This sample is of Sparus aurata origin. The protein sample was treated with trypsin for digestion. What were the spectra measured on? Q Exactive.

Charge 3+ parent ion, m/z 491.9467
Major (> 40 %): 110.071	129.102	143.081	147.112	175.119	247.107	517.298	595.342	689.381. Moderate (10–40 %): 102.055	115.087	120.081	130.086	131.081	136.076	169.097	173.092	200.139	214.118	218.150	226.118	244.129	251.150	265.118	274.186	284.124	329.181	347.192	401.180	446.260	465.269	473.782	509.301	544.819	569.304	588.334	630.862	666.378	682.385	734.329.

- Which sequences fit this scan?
  * AAAATAAPPGRPPAVR (99%)

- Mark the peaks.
  a2 = 115.087, b2 = 143.081, y1 = 175.119, b3 = 214.118, internal AAT-H2O = 226.118, internal AAT = 244.129, y2 = 274.186, y9-NH3²⁺ = 465.269, y9²⁺ = 473.782, y10²⁺ = 509.301, y11²⁺ = 544.819, y12²⁺ = 595.342, y13²⁺ = 630.862, y14²⁺ = 666.378

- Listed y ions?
  y1, y2, y9, y10, y11, y12, y13 and y14.

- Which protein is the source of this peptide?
  Dynamin-2 (LOC115580325, A0A671X3G6), residues 770 to 785.

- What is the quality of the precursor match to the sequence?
  Taking 491.9477 as the calculated m/z, the error equals -2.0 ppm.

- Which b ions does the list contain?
  b2 and b3.